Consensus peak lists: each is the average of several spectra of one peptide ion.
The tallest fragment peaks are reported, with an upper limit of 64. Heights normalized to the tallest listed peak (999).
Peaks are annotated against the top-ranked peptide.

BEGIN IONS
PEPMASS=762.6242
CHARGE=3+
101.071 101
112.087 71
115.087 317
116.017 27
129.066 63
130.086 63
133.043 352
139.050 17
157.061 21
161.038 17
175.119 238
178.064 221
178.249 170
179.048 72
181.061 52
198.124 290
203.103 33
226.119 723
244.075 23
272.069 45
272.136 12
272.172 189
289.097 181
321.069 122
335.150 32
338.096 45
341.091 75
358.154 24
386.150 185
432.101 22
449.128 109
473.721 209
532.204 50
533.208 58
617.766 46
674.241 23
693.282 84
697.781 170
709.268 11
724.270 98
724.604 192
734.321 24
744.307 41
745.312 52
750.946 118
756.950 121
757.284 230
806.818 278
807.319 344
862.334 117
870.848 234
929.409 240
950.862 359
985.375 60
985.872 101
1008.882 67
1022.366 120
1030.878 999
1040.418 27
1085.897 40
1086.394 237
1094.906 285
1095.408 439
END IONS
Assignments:
175.119,y1 +R
272.172,y2 +P
473.721,y7^2+
617.766,y9^2+ +C[+57.0215]Q
697.781,y10^2+ +C[+57.0215]
806.818,y12^2+ +SM
870.848,y13^2+ +Q
950.862,y14^2+ +C[+57.0215]
1030.878,y15^2+ +C[+57.0215]
1094.906,y16^2+ +Q
226.119,b2 +PQ
386.150,b3 +C[+57.0215]
674.241,b5 +C[+57.0215]Q
929.409,y7-17
862.334,y13-17^2+
1022.366,y15-17^2+
1085.897,y16-18^2+
1086.394,y16-17^2+
198.124,a2
358.154,a3
756.950,p-17^3+
289.097,internal QC[+57.0215]
321.069,internal C[+57.0215]C[+57.0215]
449.128,internal QC[+57.0215]C[+57.0215]
101.071,Q immonium
112.087,R-17 immonium
133.043,C(cam) immonium
757.284,p-17^3+ iso1
807.319,y12^2+ iso1
1095.408,y16^2+ iso1
Suggested sequence: PQC[+57.0215]C[+57.0215]QSMC[+57.0215]C[+57.0215]QPTC[+57.0215]C[+57.0215]RPR
Probability correct: 99%
Other possibilities: nothing close
Modified residues: carbamidomethylation on C3, carbamidomethylation on C4, carbamidomethylation on C8, carbamidomethylation on C9, carbamidomethylation on C13 and carbamidomethylation on C14
Elemental formula: C84H140N32O29S7
Intensity explained: 75%
From protein: Keratin-associated protein 4-11 (KRTAP4-11, Q9BYQ6)
Protein's organism: Homo sapiens
Order not shown by the fragments: S6-M7, C9-Q10, P11-R15

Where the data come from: Species: Homo sapiens. Precursor fragmentation: HCD.